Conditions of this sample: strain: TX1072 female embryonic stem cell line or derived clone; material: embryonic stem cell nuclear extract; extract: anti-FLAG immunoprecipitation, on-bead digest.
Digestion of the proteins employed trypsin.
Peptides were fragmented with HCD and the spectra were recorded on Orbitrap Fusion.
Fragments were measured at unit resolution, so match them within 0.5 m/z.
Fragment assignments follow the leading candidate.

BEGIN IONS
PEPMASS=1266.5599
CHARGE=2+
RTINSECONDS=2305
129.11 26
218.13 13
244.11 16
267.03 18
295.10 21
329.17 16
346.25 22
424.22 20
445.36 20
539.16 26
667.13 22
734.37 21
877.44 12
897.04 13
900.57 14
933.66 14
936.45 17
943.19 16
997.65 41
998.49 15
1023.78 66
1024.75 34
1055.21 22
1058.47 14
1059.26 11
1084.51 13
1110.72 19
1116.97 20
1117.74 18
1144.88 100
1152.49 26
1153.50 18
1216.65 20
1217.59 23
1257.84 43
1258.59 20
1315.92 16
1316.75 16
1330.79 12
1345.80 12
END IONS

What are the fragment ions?
prec-H2O^2+ (1257.84), y19^2+ (997.65), y11 (1152.49), y1-H2O (129.11), b4 (539.16), y20^2+ (1055.21), y3 (346.25), y7 (734.37), b2 (295.10), b3 (424.22), y4 (445.36), y21-H2O^2+ (1110.72), y11 13C (1153.50), a2 (267.03), y9 (936.45), y3-NH3 (329.17), y18^2+ (933.66), y2 (218.13), b7 (877.44)

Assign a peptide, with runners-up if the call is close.
MYEDKPLSSESLSESDCGEVQAK - high, 99%

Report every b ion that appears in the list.
b2, b3, b4 and b7.